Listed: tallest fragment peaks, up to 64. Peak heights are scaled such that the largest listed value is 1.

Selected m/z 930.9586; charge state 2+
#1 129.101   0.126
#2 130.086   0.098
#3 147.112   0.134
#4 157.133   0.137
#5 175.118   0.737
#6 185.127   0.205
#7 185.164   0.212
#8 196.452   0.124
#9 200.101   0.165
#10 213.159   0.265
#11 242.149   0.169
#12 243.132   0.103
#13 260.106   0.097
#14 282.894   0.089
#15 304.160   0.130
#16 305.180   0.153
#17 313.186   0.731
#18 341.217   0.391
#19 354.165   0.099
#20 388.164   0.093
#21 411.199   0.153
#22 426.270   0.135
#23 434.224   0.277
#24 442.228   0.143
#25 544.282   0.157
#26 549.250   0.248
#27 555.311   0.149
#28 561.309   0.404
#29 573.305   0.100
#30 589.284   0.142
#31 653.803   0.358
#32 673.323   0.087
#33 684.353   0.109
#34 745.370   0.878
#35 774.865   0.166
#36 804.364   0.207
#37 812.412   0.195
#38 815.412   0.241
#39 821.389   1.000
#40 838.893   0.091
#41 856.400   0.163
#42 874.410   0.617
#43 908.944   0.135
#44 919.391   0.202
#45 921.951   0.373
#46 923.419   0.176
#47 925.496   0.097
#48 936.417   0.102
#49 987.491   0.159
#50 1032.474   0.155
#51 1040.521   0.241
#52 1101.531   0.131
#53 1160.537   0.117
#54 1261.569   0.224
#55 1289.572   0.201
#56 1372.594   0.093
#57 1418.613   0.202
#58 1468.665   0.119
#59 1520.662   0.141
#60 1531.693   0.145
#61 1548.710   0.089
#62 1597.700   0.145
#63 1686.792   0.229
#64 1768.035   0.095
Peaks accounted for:
175.118  y1
304.160  y2
561.309  y4
821.389  y6
936.417  y7
589.284  y9^2+
653.803  y10^2+
774.865  y12^2+
838.893  y13^2+
874.410  y14^2+
185.127  b2
313.186  b3
426.270  b4
555.311  b5
684.353  b6
812.412  b7
925.496  b8
1040.521  b9
1686.792  b14
544.282  y4-NH3
673.323  y5-NH3
804.364  y6-NH3
919.391  y7-NH3
1032.474  y8-NH3
1160.537  y9-NH3
1289.572  y10-NH3
1418.613  y11-NH3
1531.693  y12-NH3
157.133  a2
921.951  prec-H2O^2+
200.101  int AQ
242.149  int QL
243.132  int LE
442.228  int AQLE
Candidate peptides:
#1 IAQLEEQLDMETRER - very strong
Modified residues: none
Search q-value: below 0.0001
Source protein: Myosin-9 (MYH9, A0A671YF00)
Protein positions: 1830-1844
Further peaks fit a co-eluting peptide: VLQMQC(+57.02)NIEPVDEGTK/2 at m/z 930.94, with y1 147.112, b2 213.159, y3 305.180, b3 341.217, y4 434.224, y5 549.250, y7 745.370, y9 987.491, y10 1101.531, y11 1261.569, y13 1520.662

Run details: The sample derives from Sparus aurata. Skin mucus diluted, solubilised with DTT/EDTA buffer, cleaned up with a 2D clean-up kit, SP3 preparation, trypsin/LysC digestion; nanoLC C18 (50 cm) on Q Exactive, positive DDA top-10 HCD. The protease here was trypsin. Note that the instrument was Q Exactive.